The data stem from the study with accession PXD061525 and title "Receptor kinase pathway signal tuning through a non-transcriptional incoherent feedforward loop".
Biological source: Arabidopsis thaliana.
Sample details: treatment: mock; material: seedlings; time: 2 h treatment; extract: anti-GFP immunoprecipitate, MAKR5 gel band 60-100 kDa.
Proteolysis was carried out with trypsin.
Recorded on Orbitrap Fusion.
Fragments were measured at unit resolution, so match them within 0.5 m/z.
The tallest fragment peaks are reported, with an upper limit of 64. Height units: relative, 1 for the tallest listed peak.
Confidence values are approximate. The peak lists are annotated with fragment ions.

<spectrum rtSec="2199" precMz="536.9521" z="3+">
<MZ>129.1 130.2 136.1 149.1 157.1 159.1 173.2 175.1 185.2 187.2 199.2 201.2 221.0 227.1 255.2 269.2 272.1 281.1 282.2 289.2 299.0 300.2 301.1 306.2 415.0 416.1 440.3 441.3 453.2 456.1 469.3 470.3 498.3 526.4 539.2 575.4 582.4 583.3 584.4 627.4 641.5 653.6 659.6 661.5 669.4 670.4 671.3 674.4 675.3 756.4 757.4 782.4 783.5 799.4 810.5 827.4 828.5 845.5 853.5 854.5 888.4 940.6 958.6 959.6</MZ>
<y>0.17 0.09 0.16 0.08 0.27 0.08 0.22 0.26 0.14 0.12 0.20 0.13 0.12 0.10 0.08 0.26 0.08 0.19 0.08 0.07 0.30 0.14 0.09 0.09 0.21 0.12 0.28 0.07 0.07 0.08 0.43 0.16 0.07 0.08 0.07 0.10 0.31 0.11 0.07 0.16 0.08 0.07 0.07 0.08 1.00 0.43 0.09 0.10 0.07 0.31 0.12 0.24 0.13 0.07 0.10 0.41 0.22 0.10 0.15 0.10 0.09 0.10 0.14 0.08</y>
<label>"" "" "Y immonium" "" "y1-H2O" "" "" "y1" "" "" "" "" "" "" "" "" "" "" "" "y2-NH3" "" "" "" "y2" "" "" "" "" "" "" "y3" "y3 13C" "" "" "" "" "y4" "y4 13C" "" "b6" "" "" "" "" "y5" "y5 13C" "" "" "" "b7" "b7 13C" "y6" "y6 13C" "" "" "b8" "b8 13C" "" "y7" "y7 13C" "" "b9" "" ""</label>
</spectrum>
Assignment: KLDVNGEALSLYMR
Est. probability: 99%
Other candidates: n/a
PTMs: none
Chemical formula: C70H117N19O22S
Theoretical neutral mass: 1607.8341 Da
Error: +0.2 ppm
Backbone bonds with an ion: 8 of 13
Source protein: Acyl-coenzyme A oxidase 2, peroxisomal (ACX2, O65201)
Residues: 55-68
Organism: Arabidopsis thaliana
Measured neutral mass: 1607.834 Da